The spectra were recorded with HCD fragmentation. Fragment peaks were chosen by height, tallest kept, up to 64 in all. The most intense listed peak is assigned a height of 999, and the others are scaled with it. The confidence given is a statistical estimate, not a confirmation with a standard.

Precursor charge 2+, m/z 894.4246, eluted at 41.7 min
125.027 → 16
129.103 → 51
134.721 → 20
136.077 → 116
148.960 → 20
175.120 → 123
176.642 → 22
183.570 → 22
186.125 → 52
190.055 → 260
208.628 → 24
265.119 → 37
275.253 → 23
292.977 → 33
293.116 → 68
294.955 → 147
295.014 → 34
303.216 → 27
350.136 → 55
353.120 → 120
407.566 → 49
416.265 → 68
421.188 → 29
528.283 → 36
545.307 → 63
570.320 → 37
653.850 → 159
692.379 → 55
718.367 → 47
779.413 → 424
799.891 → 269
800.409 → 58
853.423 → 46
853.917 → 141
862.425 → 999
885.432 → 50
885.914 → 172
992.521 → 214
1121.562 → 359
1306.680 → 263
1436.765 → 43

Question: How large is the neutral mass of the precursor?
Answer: M = (m/z − 1.00728) × 2 = 1786.835 Da.

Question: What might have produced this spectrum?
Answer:
  [Acetyl]-M[Oxidation]YEGKENVSFELQR (99%)

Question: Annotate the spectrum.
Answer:
136.077 → imm(Y)
175.120 → y1
186.125 → GK internal
190.055 → b1
265.119 → YE-CO internal
293.116 → YE internal
350.136 → YEG internal
353.120 → b2
416.265 → y3
528.283 → y4-NH3
545.307 → y4
653.850 → y11²⁺
692.379 → y5
718.367 → y12²⁺
779.413 → y6
799.891 → y13²⁺
862.425 → parent-CH4SO²⁺
885.914 → parent-NH3²⁺
992.521 → y8
1121.562 → y9
1306.680 → y11

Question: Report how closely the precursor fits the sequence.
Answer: The calculated m/z comes out at 894.4171, for an error of +8.4 ppm.